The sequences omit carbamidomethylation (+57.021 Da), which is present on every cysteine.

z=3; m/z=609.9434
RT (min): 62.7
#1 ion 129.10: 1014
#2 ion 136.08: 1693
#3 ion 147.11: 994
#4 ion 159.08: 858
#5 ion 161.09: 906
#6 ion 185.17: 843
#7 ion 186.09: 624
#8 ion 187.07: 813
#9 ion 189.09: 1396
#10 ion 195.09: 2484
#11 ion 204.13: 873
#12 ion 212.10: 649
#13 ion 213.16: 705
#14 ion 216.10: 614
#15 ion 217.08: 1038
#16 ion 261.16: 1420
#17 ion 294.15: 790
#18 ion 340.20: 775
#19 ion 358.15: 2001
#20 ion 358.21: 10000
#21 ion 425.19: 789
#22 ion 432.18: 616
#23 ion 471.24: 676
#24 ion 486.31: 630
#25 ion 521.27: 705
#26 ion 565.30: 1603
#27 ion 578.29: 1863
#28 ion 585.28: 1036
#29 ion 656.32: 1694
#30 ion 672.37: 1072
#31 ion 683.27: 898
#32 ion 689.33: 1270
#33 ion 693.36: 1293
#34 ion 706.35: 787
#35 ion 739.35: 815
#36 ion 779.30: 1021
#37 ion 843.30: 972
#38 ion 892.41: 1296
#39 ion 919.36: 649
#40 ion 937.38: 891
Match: TSENFANATGEQGYPGGK
Certainty: near certain
Precursor error: +0.7 ppm; Backbone bonds with an ion: 10 of 17; Precursor neutral mass: 1826.808 Da
Marked peaks:
#1 ion 129.10: 1014 "y1-H2O"
#2 ion 136.08: 1693 "Imm-Y"
#3 ion 147.11: 994 "y1"
#4 ion 159.08: 858 "TG internal"
#5 ion 161.09: 906 "a2"
#6 ion 185.17: 843 "unassigned"
#7 ion 186.09: 624 "AN internal"
#8 ion 187.07: 813 "GE internal"
#9 ion 189.09: 1396 "b2"
#10 ion 195.09: 2484 "unassigned"
#11 ion 204.13: 873 "y2"
#12 ion 212.10: 649 "PGG internal"
#13 ion 213.16: 705 "unassigned"
#14 ion 216.10: 614 "unassigned"
#15 ion 217.08: 1038 "SE internal"
#16 ion 261.16: 1420 "y3"
#17 ion 294.15: 790 "unassigned"
#18 ion 340.20: 775 "y4-H2O"
#19 ion 358.15: 2001 "unassigned"
#20 ion 358.21: 10000 "y4"
#21 ion 425.19: 789 "unassigned"
#22 ion 432.18: 616 "b4"
#23 ion 471.24: 676 "unassigned"
#24 ion 486.31: 630 "unassigned"
#25 ion 521.27: 705 "y5"
#26 ion 565.30: 1603 "unassigned"
#27 ion 578.29: 1863 "y6"
#28 ion 585.28: 1036 "unassigned"
#29 ion 656.32: 1694 "unassigned"
#30 ion 672.37: 1072 "unassigned"
#31 ion 683.27: 898 "unassigned"
#32 ion 689.33: 1270 "y7-NH3"
#33 ion 693.36: 1293 "unassigned"
#34 ion 706.35: 787 "y7"
#35 ion 739.35: 815 "unassigned"
#36 ion 779.30: 1021 "unassigned"
#37 ion 843.30: 972 "unassigned"
#38 ion 892.41: 1296 "y9"
#39 ion 919.36: 649 "unassigned"
#40 ion 937.38: 891 "unassigned"
Apparently also in the isolation window: GHYLNATAGTCEEMM(ox)K (3+, m/z 610.26): b2 195.09, y2 294.15, b3 358.15, y3 425.19, b4 471.24, b5 585.28, b6 656.32, y5 683.27, y6 843.30

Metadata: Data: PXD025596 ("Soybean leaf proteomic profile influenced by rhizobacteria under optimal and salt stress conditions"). organism=Glycine max. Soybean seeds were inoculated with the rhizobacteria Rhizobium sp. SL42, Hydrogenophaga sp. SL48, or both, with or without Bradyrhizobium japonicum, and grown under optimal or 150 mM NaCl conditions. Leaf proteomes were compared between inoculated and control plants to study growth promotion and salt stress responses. Sample conditions: material: leaf; setting: growth chamber, vermiculite; time: 28 days after planting. Digestion protease: trypsin. Note that the instrument was Q Exactive HF.